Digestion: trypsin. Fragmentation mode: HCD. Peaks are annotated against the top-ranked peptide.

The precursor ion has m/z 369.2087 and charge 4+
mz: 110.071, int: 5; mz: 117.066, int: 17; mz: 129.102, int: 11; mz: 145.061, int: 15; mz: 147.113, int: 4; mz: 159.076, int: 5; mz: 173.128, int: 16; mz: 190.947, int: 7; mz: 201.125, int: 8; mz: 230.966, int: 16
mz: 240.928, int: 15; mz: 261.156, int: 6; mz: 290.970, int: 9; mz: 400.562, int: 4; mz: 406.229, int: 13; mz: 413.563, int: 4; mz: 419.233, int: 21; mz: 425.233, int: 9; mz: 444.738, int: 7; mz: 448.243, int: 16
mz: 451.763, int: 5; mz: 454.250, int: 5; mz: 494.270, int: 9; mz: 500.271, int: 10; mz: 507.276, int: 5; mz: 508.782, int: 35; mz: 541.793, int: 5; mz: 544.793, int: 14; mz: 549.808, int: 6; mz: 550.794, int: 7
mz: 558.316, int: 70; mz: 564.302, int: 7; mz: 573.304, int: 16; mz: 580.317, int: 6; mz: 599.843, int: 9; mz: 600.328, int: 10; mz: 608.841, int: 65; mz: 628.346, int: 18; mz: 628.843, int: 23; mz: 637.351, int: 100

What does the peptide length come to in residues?
Peptide length = 13 residues.

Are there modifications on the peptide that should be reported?
The answer is no.

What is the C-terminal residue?
It is lysine (K).

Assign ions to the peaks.
y1 (147.11), y2 (261.16), y7++ (451.76), y8++ (508.78), y9++ (558.32), y10++ (608.84), y10+++ (406.23), y11++ (637.35), y11+++ (425.23), y12+++ (454.25), b2 (201.13), y1-H2O (129.10), y8-NH3++ (500.27), y9-NH3++ (549.81), y10-NH3++ (600.33), y11-H2O++ (628.35), y11-NH3++ (628.84), a2 (173.13), internal SG-CO (117.07), internal SG (145.06), internal GT (159.08)

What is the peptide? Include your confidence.
ISGTVNIRTRDNK - firm

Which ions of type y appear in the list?
y1, y2, y7, y8, y9, y10, y11 and y12.

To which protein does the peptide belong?
Threonine--tRNA ligase 1, cytoplasmic (TARS1, P26639), residues 682 to 694.

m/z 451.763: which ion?
m/z: 451.763 | Ion: y7++ | Description: the last 7 residues (IRTRDNK), charge 2+